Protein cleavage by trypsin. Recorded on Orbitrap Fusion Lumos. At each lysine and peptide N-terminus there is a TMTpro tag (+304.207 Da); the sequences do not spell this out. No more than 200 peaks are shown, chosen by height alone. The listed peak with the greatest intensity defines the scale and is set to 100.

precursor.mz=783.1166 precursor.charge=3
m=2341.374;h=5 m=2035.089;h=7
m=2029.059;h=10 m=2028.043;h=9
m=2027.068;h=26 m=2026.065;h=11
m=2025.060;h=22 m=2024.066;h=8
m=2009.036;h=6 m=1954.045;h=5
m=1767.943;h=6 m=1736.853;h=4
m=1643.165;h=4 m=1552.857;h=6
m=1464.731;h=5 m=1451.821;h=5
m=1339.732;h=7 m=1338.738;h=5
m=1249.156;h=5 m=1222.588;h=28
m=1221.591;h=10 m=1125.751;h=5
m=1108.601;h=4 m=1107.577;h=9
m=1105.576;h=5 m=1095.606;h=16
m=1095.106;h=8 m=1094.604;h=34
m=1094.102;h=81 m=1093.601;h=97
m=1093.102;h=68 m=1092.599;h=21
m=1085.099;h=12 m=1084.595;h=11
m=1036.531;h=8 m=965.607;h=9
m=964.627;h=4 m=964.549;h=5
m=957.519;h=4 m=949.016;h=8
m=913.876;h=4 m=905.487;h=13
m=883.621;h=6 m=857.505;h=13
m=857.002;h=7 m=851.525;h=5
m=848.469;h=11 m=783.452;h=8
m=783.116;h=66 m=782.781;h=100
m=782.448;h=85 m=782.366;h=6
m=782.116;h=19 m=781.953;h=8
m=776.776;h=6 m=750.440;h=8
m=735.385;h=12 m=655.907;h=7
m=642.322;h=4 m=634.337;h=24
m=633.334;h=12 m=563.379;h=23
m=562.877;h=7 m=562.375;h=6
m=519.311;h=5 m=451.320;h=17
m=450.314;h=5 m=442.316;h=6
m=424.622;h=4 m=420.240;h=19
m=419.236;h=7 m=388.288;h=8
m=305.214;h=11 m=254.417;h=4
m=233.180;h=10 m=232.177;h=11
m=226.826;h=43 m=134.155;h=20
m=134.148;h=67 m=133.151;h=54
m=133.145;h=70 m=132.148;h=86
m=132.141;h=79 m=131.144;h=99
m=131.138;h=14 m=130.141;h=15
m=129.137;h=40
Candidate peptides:
1) DVDTLGMADIEKK 0.99
Modified residues: only the fixed ones | Calculated monoisotopic mass: 2346.3286 Da | Precursor error: -0.3 ppm | Share of listed intensity explained: 49% | Precursor neutral mass: 2346.328 Da
Explained peaks:
129.137  tag reporter
130.141  tag reporter
131.138  tag reporter
131.144  tag reporter
132.141  tag reporter
132.148  tag reporter
133.145  tag reporter
133.151  tag reporter
134.148  tag reporter
134.155  tag reporter
305.214  tag ion
420.240  b1
442.316  y2²⁺
451.320  y1
519.311  b2
563.379  y4²⁺
634.337  b3
735.385  b4
750.440  y8²⁺
783.116  prec³⁺
783.452  prec³⁺ iso1
848.469  b5
857.505  y10²⁺
883.621  y2
905.487  b6
949.016  b12²⁺
964.549  y12²⁺
1036.531  b7
1107.577  b8
1125.751  y4
1222.588  b9
1464.731  b11